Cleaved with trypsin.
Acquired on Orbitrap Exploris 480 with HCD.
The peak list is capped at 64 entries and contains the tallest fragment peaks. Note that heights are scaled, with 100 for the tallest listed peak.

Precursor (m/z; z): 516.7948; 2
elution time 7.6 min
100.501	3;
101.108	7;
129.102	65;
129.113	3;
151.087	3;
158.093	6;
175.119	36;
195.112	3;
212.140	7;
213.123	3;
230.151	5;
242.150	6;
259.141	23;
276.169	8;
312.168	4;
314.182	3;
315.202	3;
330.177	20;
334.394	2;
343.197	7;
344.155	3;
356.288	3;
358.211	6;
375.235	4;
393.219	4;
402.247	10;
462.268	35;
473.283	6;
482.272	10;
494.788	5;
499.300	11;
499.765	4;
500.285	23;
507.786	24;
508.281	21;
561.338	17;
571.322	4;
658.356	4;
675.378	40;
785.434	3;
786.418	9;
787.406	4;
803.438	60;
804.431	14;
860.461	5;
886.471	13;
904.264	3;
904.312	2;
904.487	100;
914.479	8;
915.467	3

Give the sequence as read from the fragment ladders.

With m/z 516.7948 and charge 2+, the precursor has a neutral mass of 1031.575 Da.

From a start of water plus a proton (19.018), the y ions read from the C-terminal end:
y1 175.119: +156.101 = R
y2 276.169: +101.050 = T
y3 375.235: +99.066 = V
y4 462.268: +87.033 = S
y5 561.338: +99.070 = V
y6 675.378: +114.040 = N
y7 803.438: +128.060 = Q
y8 904.487: +101.049 = T
The whole peptide (MH+) lies 128.10 above the last y ion, matching K

We read the b series from the N-terminus, starting from a proton (1.007):
b2 230.151: +229.144 = a gap (could be K + T, in either order)
b3 358.211: +128.060 = Q
b5 571.322: +213.111 = a gap (could be G + R, or N + V, in either order)
b6 658.356: +87.034 = S
Beyond the last b ion, up to the whole peptide (MH+, less water): 356.22 = a stretch of undetermined residues

The matched peptide is KTQNVSVTR, calculated mass 1031.572 Da.

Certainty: very high, 99%
Peak labels:
175.119  y1
276.169  y2
375.235  y3
462.268  y4
561.338  y5
675.378  y6
803.438  y7
904.487  y8
230.151  b2
358.211  b3
571.322  b5
658.356  b6
158.093  y1-NH3
259.141  y2-NH3
785.434  y7-H2O
786.418  y7-NH3
393.219  y7-H2O 2+
886.471  y8-H2O
212.140  b2-H2O
213.123  b2-NH3
101.108  a1
507.786  p-H2O 2+
508.281  p-NH3 2+
344.155  int. TQN
129.113  immonium R